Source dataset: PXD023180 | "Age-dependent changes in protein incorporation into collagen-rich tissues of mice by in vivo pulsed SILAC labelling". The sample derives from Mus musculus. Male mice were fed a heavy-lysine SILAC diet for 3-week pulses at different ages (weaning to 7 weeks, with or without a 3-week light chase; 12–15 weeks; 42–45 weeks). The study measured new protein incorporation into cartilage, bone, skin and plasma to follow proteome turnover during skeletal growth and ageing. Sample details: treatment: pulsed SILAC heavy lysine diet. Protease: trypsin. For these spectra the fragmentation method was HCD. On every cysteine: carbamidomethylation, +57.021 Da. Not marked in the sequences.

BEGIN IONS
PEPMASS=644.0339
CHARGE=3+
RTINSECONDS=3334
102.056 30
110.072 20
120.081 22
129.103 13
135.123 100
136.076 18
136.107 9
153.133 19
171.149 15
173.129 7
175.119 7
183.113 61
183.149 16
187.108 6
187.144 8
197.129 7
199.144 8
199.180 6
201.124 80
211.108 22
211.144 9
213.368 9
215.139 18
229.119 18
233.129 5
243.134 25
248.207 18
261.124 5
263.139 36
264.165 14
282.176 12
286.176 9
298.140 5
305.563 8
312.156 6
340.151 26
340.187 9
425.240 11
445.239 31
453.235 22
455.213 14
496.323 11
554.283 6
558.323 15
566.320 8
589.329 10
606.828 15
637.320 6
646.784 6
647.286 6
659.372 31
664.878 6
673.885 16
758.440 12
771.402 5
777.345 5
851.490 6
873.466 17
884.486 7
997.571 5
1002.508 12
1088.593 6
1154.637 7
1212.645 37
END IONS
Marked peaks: 153.133 (y1 +K[+6.0201]), 282.176 (y2 +E), 445.239 (y3 +Y), 558.323 (y4 +I), 659.372 (y5 +T), 758.440 (y6 +V), 873.466 (y7 +D), 1002.508 (y8 +E), 1212.645 (y10 +PI), 606.828 (y10++), 673.885 (y11++ +K[+6.0201]), 851.490 (y14++ +ELL), 229.119 (b2 +EV), 135.123 (y1-H2O), 136.107 (y1-NH3), 264.165 (y2-H2O), 664.878 (y11-H2O++), 211.108 (b2-H2O), 340.151 (b3-H2O), 453.235 (b4-H2O), 566.320 (b5-H2O), 1154.637 (b10-H2O), 102.056 (a1), 201.124 (a2), 183.149 (internal PI-CO), 187.144 (internal TI-CO), 197.129 (internal TI-H2O), 211.144 (internal PI), 215.139 (internal TI), 243.134 (internal EL), 248.207 (internal LK[+6.0201]), 340.187 (internal PIE), 455.213 (internal PIED), 554.283 (internal PIEDV), 136.076 (Imm-Y)
Sequence: EVELLK[+6.0201]PIEDVTIYEK[+6.0201] 99%
Molecular formula: C76[13C]12H144N18O29 | Monoisotopic mass: 1929.0749 Da | Precursor error: +2.6 ppm | Bond coverage: 11 of 15 | Protein: Titin (Ttn, A2ASS6) | Residues: 13185-13200 | Taxon: Mus musculus | Neutral mass: 1929.080 Da | Residues the ladder does not order: E1-V2, E3-L5, P7-I8